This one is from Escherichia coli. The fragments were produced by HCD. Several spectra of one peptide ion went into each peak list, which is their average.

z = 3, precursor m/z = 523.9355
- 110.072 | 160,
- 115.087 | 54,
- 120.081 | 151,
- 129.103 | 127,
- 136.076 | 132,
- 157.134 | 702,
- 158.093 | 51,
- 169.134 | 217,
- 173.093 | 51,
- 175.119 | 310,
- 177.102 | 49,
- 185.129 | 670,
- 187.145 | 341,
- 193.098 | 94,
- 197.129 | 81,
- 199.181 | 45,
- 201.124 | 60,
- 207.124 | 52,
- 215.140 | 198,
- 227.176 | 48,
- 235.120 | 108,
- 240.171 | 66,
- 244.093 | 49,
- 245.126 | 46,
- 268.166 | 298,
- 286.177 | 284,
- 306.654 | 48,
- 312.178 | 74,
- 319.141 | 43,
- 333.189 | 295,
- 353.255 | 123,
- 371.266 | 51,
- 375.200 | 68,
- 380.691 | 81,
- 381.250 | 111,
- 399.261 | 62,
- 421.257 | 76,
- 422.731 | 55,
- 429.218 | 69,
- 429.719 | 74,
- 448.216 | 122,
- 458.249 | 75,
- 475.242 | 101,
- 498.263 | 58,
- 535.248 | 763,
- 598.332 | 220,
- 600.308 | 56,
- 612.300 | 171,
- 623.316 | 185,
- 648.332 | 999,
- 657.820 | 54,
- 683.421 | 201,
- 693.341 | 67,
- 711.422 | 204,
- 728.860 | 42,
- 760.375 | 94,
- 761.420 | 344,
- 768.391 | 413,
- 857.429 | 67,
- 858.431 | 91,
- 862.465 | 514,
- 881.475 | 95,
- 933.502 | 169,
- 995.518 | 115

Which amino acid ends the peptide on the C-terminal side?
R (arginine).

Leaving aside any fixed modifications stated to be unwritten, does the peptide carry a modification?
Nope.

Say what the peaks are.
110.072: Imm-H
120.081: Imm-F
136.076: Imm-Y
157.134: a2
158.093: y1-NH3
175.119: y1
185.129: b2
244.093: internal ADG
306.654: y4++
312.178: y2
319.141: internal GFN
375.200: internal FNI
475.242: y3
498.263: y8++
600.308: y10++
612.300: y4
657.820: y11++
693.341: y12++
728.860: y13++
768.391: y6
881.475: y7
995.518: y8

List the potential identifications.
LAADGFNIGVHYHR 0.99

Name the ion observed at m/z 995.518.
The ion y8 accounts for m/z 995.518: the last 8 residues (NIGVHYHR), charge 1+.

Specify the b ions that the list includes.
b2.